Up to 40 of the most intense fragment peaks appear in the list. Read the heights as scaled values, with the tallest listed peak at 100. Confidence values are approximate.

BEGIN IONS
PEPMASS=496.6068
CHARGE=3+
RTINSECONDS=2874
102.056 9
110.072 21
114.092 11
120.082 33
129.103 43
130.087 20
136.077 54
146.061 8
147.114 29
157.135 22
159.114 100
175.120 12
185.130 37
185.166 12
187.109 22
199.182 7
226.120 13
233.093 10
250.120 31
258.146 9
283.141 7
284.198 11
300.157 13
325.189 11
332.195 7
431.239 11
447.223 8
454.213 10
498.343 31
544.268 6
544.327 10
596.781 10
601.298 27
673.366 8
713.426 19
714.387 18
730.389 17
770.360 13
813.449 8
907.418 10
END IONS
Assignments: 175.120 (y1), 431.239 (y3), 544.327 (y4), 673.366 (y5), 730.389 (y6), 102.056 (E immonium), 120.082 (F immonium)
Match: LSKPANFGEIQQR
Certainty: high
Modified residues: none; Theoretical neutral mass: 1486.7892 Da; Backbone bonds with an ion: 5 of 12; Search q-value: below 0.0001; Protein match: PRA1 family protein (CAALFM_C106480CA, A0A1D8PDT9); Protein positions: 48-60; Neutral mass: 1486.799 Da; Order taken from the database: L1-F7

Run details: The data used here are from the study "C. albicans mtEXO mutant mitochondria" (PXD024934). Taxon: Candida albicans. Sample details: material: isolated mitochondria; extract: FASP trypsin digest. Proteins were subjected to digestion with trypsin. Data were collected with HCD fragmentation on LTQ Orbitrap Elite.